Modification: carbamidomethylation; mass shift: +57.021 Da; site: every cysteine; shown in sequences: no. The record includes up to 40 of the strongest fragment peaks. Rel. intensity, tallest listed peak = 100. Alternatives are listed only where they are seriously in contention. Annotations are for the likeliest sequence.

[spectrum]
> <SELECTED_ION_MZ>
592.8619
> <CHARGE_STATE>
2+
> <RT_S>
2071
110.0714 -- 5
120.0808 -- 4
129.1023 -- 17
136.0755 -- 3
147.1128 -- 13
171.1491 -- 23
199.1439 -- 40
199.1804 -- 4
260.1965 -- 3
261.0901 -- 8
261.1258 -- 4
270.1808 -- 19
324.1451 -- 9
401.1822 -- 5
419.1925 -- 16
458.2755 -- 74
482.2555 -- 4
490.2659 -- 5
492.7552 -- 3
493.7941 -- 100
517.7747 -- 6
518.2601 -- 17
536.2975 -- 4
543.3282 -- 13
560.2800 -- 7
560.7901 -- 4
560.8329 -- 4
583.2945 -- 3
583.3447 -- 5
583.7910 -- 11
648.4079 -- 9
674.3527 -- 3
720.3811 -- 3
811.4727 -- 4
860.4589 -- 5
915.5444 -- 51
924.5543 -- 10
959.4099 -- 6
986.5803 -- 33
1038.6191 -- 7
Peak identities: [(147.1128, "y1 +K"), (260.1965, "y2 +L"), (915.5444, "y8"), (458.2755, "y8 2+"), (986.5803, "y9 +A"), (493.7941, "y9 2+"), (543.3282, "y10 2+ +V"), (199.1439, "b2 +VV"), (270.1808, "b3 +A"), (1038.6191, "b10"), (129.1023, "y1-H2O"), (171.1491, "a2")]
Rank 1: VVAPAIRMSLK
Estimated confidence: high
Close rivals: none close
Modified residues: none
Chemical formula: C53H97N15O13S
Theoretical neutral mass: 1183.7111 Da
Error: -1.6 ppm
Intensity explained: 70%
Bonds covered: 5 of 10
Measured neutral mass: 1183.709 Da

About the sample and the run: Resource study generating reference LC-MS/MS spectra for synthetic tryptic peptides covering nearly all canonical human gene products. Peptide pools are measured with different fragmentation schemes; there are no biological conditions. Sample conditions: run type: standard. Fragmentation = HCD. Sample: chemically synthesised peptides.